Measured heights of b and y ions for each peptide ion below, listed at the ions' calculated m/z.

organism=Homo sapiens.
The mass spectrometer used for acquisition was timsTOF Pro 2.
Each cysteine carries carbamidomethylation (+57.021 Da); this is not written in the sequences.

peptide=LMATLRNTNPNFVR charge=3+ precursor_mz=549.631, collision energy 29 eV
245.132, int 289 [b2]
316.169, int 64 [b3]
421.256, int 429 [y3]
535.299, int 167 [y4]
559.297, int 160 [y9++]
615.839, int 321 [y10++]
632.352, int 404 [y5]
666.363, int 135 [y11++]
686.402, int 308 [b6]
701.881, int 1000 [y12++]
746.394, int 154 [y6]
767.401, int 378 [y13++]
847.442, int 321 [y7]
961.485, int 160 [y8]
1015.535, int 160 [b9]
1331.718, int 77 [y11]

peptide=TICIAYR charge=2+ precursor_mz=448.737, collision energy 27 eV
338.182, int 172 [y2]
375.170, int 37 [b3]
409.219, int 206 [y3]
522.303, int 223 [y4]
682.334, int 1000 [y5]
795.418, int 91 [y6]

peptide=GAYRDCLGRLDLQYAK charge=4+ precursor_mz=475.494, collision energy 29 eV
292.129, int 329 [b3]
381.213, int 1000 [y3]
532.298, int 486 [y9++]
563.257, int 143 [b5]
588.840, int 643 [y10++]
622.356, int 671 [y5]
639.306, int 428 [b11++]
695.848, int 543 [b12++]
737.383, int 914 [y6]
850.467, int 514 [y7]

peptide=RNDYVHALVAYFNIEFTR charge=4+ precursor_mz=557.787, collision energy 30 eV
324.659, int 539 [b5++]
386.178, int 406 [b3]
393.188, int 427 [b6++]
423.235, int 378 [y3]
428.707, int 1000 [b7++]
485.249, int 699 [b8++]
534.783, int 490 [b9++]
549.242, int 266 [b4]
552.278, int 776 [y4]
570.301, int 413 [b10++]
648.310, int 524 [b5]
665.362, int 329 [y5]
779.405, int 350 [y6]
782.389, int 448 [b13++]
785.369, int 231 [b6]
856.406, int 77 [b7]
926.473, int 182 [y7]
969.490, int 427 [b8]

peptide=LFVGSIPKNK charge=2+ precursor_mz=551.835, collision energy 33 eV
261.156, int 344 [y2]
261.160, int 156 [b2]
360.228, int 289 [b3]
389.251, int 289 [y3]
486.303, int 1000 [y4]
599.388, int 492 [y5]
617.366, int 312 [b6]
686.420, int 117 [y6]
743.441, int 500 [y7]
842.509, int 203 [y8]
842.513, int 211 [b8]
989.578, int 102 [y9]

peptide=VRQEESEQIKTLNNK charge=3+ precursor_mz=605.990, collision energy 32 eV
256.177, int 408 [b2]
261.156, int 366 [y2]
321.664, int 704 [b5++]
359.216, int 437 [y6++]
365.180, int 648 [b6++]
375.199, int 634 [y3]
384.235, int 1000 [b3]
429.701, int 338 [b7++]
479.788, int 563 [y8++]
488.283, int 605 [y4]
493.731, int 338 [b8++]
513.278, int 986 [b4]
550.273, int 578 [b9++]
589.330, int 803 [y5]
642.321, int 944 [b5]
664.844, int 958 [b11++]
717.425, int 845 [y6]
729.353, int 676 [b6]
830.509, int 718 [y7]
835.429, int 479 [b14++]
858.395, int 817 [b7]
958.568, int 366 [y8]
986.454, int 803 [b8]
1099.538, int 591 [b9]